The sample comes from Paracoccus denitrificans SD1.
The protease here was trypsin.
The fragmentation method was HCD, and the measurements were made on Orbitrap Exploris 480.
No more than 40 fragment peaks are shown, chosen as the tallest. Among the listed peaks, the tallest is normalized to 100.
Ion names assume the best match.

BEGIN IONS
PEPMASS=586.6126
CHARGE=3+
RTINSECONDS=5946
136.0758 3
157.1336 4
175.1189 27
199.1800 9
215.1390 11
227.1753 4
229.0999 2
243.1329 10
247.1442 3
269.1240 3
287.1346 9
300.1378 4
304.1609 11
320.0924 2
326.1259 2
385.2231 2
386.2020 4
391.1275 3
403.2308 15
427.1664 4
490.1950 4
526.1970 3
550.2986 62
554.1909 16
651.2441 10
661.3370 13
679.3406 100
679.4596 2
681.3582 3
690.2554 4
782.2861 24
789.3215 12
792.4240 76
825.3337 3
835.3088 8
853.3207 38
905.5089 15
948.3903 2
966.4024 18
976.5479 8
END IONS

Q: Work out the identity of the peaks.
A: y1+ +R at 175.12 | y2+ +E at 304.16 | y3+ +V at 403.23 | y4+ +F at 550.30 | y5+ +E at 679.34 | y6+ +I at 792.42 | y7+ +I at 905.51 | y8+ +A at 976.55 | b5+ at 554.19 | b6+ +P at 651.24 | b7+ +M at 782.29 | b8+ +A at 853.32 | b9+ +I at 966.40 | y2-NH3+ at 287.13 | y3-H2O+ at 385.22 | y3-NH3+ at 386.20 | b5-CH4SO+ at 490.20 | b8-CH4SO+ at 789.32 | b8-H2O+ at 835.31 | b9-H2O+ at 948.39 | a5+ at 526.20 | internal-II-CO at 199.18 | internal-IE-CO at 215.14 | internal-II at 227.18 | internal-PM at 229.10 | internal-IE at 243.13 | internal-FV at 247.14 | internal-APM at 300.14 | internal-GDM(ox) at 320.09 | internal-GDM(ox)A at 391.13 | imm(Y) at 136.08

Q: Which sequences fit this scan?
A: YGDM(ox)APMAIIEFVER
Match confidence: 0.99

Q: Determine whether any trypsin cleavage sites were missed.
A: None.

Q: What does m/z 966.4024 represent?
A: It is b9+ at m/z 966.4024: the first 9 residues (YGDMAPMAI), charge 1+.